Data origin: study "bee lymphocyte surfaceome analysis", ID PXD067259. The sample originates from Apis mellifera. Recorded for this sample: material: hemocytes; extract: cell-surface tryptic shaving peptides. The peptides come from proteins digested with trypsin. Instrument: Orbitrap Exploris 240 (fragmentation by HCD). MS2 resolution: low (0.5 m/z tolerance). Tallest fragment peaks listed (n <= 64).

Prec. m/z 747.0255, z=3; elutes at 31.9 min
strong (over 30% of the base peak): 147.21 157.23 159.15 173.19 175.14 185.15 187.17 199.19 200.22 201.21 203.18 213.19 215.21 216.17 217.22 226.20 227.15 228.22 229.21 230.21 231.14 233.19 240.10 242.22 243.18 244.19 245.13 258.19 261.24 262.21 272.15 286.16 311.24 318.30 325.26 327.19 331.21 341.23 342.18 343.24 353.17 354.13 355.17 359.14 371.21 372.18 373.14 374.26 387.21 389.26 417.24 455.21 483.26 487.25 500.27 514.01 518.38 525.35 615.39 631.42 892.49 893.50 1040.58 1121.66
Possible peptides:
1. DKENLQEQSQFFNLEQNK (confidence 99%)
Theoretical neutral mass: 2238.0553 Da
Precursor mass error: -0.3 ppm
Bonds covered: 9 of 17
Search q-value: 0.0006
Precursor neutral mass: 2238.055 Da
Order taken from the database: D1-K2, L5-F11, F12-N13
Fragment annotation:
* 147.21 = y1
* 187.17 = b3++
* 216.17 = a2
* 244.19 = b2
* 261.24 = y2
* 389.26 = y3
* 487.25 = b4
* 518.38 = y4
* 631.42 = y5
* 892.49 = y7